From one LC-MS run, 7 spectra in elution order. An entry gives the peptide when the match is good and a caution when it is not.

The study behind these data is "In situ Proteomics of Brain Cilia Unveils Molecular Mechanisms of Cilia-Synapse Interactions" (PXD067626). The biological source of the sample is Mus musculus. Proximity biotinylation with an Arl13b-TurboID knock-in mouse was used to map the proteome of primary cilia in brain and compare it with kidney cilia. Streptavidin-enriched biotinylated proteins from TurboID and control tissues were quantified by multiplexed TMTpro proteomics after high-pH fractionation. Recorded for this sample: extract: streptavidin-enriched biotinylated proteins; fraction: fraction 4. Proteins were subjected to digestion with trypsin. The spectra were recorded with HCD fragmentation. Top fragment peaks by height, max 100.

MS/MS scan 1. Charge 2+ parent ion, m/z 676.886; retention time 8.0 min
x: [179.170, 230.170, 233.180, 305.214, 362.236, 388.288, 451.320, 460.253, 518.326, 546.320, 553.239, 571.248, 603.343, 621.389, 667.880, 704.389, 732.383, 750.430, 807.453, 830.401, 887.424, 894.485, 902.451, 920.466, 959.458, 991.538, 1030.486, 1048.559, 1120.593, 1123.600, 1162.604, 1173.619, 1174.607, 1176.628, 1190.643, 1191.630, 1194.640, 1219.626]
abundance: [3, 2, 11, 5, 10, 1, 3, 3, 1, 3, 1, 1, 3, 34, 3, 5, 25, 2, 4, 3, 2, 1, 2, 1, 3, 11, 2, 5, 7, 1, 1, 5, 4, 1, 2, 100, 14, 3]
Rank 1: [TMTpro]-GPSGEP[Oxidation]GK[TMTpro] - leaning
Annotation: 305.214 whole tag; 362.236 b1; 451.320 y1; 518.326 a3; 546.320 b3; 603.343 b4; 621.389 y3; 667.880 parent-H2O++; 704.389 a5; 732.383 b5; 750.430 y4; 807.453 y5; 894.485 y6; 902.451 b7; 991.538 y7

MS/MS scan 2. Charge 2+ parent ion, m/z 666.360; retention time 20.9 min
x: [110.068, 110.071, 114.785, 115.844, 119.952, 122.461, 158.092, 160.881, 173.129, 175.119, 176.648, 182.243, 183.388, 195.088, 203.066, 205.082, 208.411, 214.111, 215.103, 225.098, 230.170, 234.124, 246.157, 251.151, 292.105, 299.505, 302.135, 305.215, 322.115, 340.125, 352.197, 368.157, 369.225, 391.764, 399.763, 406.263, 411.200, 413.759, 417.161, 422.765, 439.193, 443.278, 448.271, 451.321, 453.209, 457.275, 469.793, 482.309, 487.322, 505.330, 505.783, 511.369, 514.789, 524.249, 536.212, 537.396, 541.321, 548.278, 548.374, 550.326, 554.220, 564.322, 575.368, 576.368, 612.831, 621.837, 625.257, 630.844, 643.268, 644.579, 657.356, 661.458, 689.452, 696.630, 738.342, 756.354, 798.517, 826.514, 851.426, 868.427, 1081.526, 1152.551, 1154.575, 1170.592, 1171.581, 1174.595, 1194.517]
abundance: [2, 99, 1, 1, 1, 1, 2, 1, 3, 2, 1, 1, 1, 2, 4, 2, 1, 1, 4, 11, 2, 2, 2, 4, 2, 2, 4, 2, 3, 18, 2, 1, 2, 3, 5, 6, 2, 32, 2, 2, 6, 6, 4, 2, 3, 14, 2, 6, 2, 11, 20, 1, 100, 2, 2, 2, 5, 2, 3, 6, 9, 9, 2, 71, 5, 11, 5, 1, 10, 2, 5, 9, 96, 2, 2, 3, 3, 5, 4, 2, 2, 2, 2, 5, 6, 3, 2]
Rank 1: [TMTpro]-TVAIHSDVDA - confident
Calculated monoisotopic mass: 1330.7053 Da
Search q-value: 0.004
Termini: one end was not made by the enzyme
Annotation: 110.071 imm. H; 203.066 internal-SD; 205.082 y2; 215.103 internal-DV; 225.098 internal-HS; 251.151 internal-IH; 302.135 internal-SDV; 305.215 whole tag; 322.115 internal-HSD-H2O; 340.125 internal-HSD; 406.263 b1; 413.759 b5++; 417.161 internal-SDVD; 439.193 internal-HSDV; 448.271 b6-H2O++; 453.209 internal-IHSD; 457.275 b6++; 487.322 b2-H2O; 505.330 b2; 505.783 b7-H2O++; 514.789 b7++; 548.374 a3; 564.322 b8++; 576.368 b3; 612.831 b9-H2O++; 621.837 b9++; 625.257 y6-H2O; 643.268 y6; 657.356 parent-H2O++; 661.458 a4; 689.452 b4; 738.342 y7-H2O; 756.354 y7; 798.517 a5; 826.514 b5

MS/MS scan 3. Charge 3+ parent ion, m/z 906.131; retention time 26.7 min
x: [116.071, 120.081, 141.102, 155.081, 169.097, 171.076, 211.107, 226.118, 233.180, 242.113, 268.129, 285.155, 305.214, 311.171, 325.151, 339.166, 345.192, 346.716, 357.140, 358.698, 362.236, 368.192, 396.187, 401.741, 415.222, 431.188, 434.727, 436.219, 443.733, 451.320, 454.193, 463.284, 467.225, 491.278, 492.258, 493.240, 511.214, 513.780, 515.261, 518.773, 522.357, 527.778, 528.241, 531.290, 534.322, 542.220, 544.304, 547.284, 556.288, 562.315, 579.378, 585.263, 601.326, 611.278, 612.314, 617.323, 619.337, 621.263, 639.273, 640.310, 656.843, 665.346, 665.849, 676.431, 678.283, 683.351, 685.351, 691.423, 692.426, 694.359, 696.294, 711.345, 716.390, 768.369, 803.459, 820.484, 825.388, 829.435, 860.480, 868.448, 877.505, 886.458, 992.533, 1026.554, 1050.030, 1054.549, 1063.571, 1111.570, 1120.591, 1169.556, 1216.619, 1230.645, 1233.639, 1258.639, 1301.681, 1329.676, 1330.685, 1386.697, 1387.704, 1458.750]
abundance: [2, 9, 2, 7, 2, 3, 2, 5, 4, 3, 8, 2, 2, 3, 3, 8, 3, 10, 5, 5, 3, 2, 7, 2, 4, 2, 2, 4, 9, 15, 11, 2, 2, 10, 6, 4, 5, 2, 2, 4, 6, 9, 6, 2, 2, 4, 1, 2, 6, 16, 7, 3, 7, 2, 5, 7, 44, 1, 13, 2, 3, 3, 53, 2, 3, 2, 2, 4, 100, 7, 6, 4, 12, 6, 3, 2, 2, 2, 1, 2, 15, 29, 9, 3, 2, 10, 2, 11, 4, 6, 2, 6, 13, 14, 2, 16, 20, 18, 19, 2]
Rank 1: [TMTpro]-GEAGPP[Oxidation]GPAGFAGPP[Oxidation]GADGQP[Oxidation]GAK[TMTpro] - fairly confident
Calculated monoisotopic mass: 2715.3750 Da
Annotation: 120.081 imm. F; 141.102 internal-PA-CO; 155.081 internal-GP; 169.097 internal-PA; 171.076 internal-P[Oxidation]G; 211.107 internal-PP[Oxidation]; 226.118 internal-AGP; 242.113 internal-QP[Oxidation]; 268.129 internal-GPP[Oxidation]; 305.214 whole tag; 325.151 internal-GPP[Oxidation]G; 339.166 internal-AGPP[Oxidation]; 346.716 y4++; 357.140 internal-P[Oxidation]GAD; 362.236 b1; 396.187 internal-P[Oxidation]GPAG; 436.219 internal-PP[Oxidation]GPA; 451.320 y1; 454.193 internal-PP[Oxidation]GAD; 463.284 a2; 491.278 b2; 493.240 internal-PP[Oxidation]GPAG; 511.214 internal-PP[Oxidation]GADG; 522.357 y2; 534.322 a3; 542.220 internal-P[Oxidation]GADGQ; 544.304 b3-H2O; 562.315 b3; 579.378 y3; 601.326 b4-H2O; 617.323 y10++; 619.337 b4; 656.843 y11-H2O++; 665.849 y11++; 685.351 y12-H2O++; 692.426 y4; 694.359 y12++; 716.390 b5; 803.459 y5-NH3; 820.484 y5; 829.435 b6; 860.480 y6-NH3; 868.448 b7-H2O; 877.505 y6; 886.458 b7; 992.533 y7; 1026.554 a9; 1054.549 b9; 1063.571 y8; 1111.570 b10; 1120.591 y9; 1169.556 y23-NH3++; 1216.619 y10-NH3; 1230.645 a11; 1233.639 y10; 1258.639 b11; 1301.681 a12; 1329.676 b12; 1330.685 y11; 1386.697 b13; 1387.704 y12; 1458.750 y13

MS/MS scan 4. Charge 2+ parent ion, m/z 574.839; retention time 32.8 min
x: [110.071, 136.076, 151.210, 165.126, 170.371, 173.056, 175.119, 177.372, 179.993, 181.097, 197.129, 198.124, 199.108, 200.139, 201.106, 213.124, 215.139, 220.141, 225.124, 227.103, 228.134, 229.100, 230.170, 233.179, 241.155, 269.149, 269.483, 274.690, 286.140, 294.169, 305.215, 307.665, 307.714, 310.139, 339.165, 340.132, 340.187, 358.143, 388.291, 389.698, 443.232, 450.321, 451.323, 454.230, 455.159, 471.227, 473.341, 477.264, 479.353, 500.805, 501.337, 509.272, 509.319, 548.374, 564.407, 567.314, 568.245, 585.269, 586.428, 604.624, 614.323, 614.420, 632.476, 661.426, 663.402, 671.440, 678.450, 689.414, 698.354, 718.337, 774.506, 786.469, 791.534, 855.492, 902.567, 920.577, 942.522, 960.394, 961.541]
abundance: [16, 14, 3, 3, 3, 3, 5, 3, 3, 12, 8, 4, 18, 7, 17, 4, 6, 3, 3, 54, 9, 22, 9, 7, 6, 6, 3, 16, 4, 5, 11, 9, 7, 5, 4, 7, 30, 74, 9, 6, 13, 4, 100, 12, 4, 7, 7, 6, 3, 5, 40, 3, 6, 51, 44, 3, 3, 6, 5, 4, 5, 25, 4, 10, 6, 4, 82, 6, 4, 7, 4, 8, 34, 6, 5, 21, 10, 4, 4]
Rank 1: MPEINIK[TMTpro] - confident
Calculated monoisotopic mass: 1147.6596 Da
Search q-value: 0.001
Annotation: 199.108 internal-PE-CO; 200.139 internal-IN-CO; 201.106 a2; 227.103 internal-PE; 228.134 internal-IN; 229.100 b2; 305.215 whole tag; 340.132 b3-H2O; 340.187 internal-PEI; 358.143 b3; 443.232 a4; 451.323 y1; 454.230 internal-PEIN; 471.227 b4; 500.805 y6-NH3++; 509.319 y6++; 564.407 y2; 567.314 internal-PEINI; 568.245 b5-NH3; 585.269 b5; 661.426 y3-NH3; 678.450 y3; 698.354 b6; 774.506 y4-NH3; 791.534 y4; 902.567 y5-H2O; 920.577 y5

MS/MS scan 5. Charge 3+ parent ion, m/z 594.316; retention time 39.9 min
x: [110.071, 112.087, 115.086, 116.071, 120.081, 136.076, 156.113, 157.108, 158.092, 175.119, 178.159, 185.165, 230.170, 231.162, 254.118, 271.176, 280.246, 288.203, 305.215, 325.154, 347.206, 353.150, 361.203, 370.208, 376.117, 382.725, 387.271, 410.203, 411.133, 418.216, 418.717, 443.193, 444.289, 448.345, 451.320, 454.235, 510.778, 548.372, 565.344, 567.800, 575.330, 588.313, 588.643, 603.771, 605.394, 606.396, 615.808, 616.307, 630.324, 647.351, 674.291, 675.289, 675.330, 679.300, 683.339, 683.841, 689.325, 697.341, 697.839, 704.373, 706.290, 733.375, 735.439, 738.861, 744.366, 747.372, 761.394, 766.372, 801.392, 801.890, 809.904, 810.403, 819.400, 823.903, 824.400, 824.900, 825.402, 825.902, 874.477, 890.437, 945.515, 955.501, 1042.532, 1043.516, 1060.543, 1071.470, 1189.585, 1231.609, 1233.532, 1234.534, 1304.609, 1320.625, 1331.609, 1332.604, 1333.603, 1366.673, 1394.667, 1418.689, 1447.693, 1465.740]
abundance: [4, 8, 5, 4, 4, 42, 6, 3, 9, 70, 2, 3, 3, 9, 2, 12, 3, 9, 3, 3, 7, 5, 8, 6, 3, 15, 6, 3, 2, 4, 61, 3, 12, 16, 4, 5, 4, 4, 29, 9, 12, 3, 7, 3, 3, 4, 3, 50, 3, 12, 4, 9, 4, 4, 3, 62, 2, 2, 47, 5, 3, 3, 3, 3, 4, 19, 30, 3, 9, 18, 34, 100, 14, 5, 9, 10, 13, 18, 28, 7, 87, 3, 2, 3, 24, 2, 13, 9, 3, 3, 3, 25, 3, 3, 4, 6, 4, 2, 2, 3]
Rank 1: [TMTpro]-RMEDALD[Dehydrated]NYVIR - leaning; or [TMTpro]-RMEDALND[Dehydrated]YVIR - doubtful
The order of two neighbouring residues is in doubt.
Annotation (best match): 112.087 imm. R-NH3; 136.076 imm. Y; 157.108 y1-H2O; 158.092 y1-NH3; 175.119 y1; 231.162 b1++; 271.176 y2-NH3; 288.203 y2; 305.215 whole tag; 361.203 b3++; 376.117 internal-MED; 387.271 y3; 410.203 b4-NH3++; 418.717 b4++; 454.235 b5++; 510.778 b6++; 575.330 b2-NH3; 588.313 parent-H2O+++; 588.643 parent-NH3+++; 616.307 b8++; 647.351 y5-NH3; 689.325 b9-NH3++; 697.839 b9++; 704.373 b3-NH3; 738.861 b10-NH3++; 744.366 y6-NH3; 747.372 b10++; 761.394 y6; 819.400 b4-NH3; 874.477 y7; 890.437 b5-NH3; 945.515 y8; 1042.532 y9-H2O; 1043.516 y9-NH3; 1060.543 y9; 1189.585 y10; 1231.609 b8; 1320.625 y11; 1366.673 a9; 1394.667 b9

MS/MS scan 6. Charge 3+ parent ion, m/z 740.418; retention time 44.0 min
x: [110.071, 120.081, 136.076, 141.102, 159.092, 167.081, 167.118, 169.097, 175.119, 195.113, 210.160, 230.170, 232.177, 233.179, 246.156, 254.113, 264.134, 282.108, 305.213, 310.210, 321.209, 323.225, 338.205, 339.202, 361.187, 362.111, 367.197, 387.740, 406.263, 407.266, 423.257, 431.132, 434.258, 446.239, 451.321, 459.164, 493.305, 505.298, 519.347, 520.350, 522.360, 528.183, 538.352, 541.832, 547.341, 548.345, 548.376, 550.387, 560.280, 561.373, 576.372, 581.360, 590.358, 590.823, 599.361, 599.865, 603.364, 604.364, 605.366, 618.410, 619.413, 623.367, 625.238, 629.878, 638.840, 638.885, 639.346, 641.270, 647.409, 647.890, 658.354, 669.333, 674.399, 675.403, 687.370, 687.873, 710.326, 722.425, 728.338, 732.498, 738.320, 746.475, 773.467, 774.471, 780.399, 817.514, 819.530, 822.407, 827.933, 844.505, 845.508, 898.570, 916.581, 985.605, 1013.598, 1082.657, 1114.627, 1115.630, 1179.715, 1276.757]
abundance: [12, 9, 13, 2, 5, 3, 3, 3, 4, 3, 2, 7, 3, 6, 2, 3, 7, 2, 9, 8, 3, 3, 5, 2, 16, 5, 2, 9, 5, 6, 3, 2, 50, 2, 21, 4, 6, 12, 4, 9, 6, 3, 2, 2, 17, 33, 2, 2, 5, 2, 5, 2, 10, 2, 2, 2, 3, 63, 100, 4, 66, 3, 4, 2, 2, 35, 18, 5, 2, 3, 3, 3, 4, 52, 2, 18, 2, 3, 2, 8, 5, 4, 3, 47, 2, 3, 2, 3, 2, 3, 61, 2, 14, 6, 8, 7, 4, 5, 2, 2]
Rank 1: [TMTpro]-EAVAVAPPPS[Phospho]PSLPAK[TMTpro] - confident
Calculated monoisotopic mass: 2218.2260 Da
Annotation: 141.102 internal-AP-CO; 167.118 internal-PP-CO; 169.097 internal-AP; 195.113 internal-PP; 305.213 whole tag; 310.210 y3++; 339.202 internal-AVAP; 362.111 internal-PPS[Phospho]; 406.263 a1; 434.258 b1; 451.321 y1; 459.164 internal-PPPS[Phospho]; 493.305 y7-H3PO4++; 505.298 b2; 522.360 y2; 541.832 y8-H3PO4++; 576.372 a3; 590.358 y9-H3PO4++; 590.823 y8++; 604.364 b3; 619.413 y3; 638.885 y10-H3PO4++; 639.346 y9++; 647.409 a4; 674.399 y11-H3PO4++; 675.403 b4; 687.873 y10++; 732.498 y4; 746.475 a5; 774.471 b5; 817.514 a6; 819.530 y5; 844.505 y15-H3PO4++; 845.508 b6; 898.570 y6-H2O; 916.581 y6; 985.605 y7-H3PO4; 1082.657 y8-H3PO4; 1179.715 y9-H3PO4; 1276.757 y10-H3PO4

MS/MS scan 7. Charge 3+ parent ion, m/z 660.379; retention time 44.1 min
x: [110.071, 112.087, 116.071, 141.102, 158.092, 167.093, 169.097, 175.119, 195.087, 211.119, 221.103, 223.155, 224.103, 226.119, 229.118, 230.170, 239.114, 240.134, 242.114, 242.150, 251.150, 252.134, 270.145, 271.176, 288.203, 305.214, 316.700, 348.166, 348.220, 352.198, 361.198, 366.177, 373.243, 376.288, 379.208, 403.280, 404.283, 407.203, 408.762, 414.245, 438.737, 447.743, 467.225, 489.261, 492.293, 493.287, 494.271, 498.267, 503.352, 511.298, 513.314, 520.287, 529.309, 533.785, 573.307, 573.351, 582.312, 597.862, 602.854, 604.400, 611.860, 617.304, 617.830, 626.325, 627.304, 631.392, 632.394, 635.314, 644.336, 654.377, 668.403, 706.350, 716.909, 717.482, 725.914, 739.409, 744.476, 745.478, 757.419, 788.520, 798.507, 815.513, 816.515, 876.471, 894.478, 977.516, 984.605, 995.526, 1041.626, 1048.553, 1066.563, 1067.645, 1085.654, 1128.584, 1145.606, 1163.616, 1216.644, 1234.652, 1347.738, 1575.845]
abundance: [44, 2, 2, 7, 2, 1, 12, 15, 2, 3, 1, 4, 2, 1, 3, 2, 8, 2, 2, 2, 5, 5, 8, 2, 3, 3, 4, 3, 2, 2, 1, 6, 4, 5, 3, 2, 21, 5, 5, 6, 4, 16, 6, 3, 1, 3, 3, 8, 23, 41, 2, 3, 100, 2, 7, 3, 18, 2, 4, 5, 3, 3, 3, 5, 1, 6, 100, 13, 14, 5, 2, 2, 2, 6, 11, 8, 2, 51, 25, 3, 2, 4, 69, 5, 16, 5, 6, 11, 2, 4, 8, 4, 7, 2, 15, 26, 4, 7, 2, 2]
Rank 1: [TMTpro]-VVEIAPATHLDP[Oxidation]QLR - leaning
Annotation: 110.071 imm. H; 112.087 imm. R-NH3; 141.102 internal-AP-CO; 158.092 y1-NH3; 169.097 internal-AP; 175.119 y1; 211.119 internal-TH-CO; 221.103 internal-TH-H2O; 223.155 internal-HL-CO; 229.118 internal-VE; 239.114 internal-TH; 240.134 internal-APA; 242.114 internal-P[Oxidation]Q; 242.150 internal-QL; 251.150 internal-HL; 252.134 internal-PAT-H2O; 270.145 internal-PAT; 271.176 y2-NH3; 288.203 y2; 305.214 whole tag; 352.198 internal-THL; 366.177 internal-HLD; 376.288 a1; 404.283 b1; 407.203 internal-PATH; 438.737 y7-H2O++; 447.743 y7++; 467.225 internal-THLD; 489.261 y8-H2O++; 498.267 y8++; 503.352 b2; 511.298 y4-H2O; 520.287 internal-PATHL; 529.309 y4; 533.785 y9++; 573.307 y10-H2O++; 582.312 y10++; 602.854 b9-H2O++; 604.400 a3; 611.860 b9++; 617.830 y11++; 626.325 y5-H2O; 627.304 y5-NH3; 632.394 b3; 635.314 internal-PATHLD; 644.336 y5; 654.377 parent-H2O+++; 668.403 b10++; 716.909 b11-H2O++; 717.482 a4; 725.914 b11++; 739.409 y6-H2O; 745.478 b4; 757.419 y6; 788.520 a5; 798.507 b5-H2O; 816.515 b5; 876.471 y7-H2O; 894.478 y7; 977.516 y8-H2O; 984.605 b7; 995.526 y8; 1048.553 y9-H2O; 1066.563 y9; 1067.645 b8-H2O; 1085.654 b8; 1145.606 y10-H2O; 1163.616 y10; 1216.644 y11-H2O; 1234.652 y11; 1347.738 y12; 1575.845 y14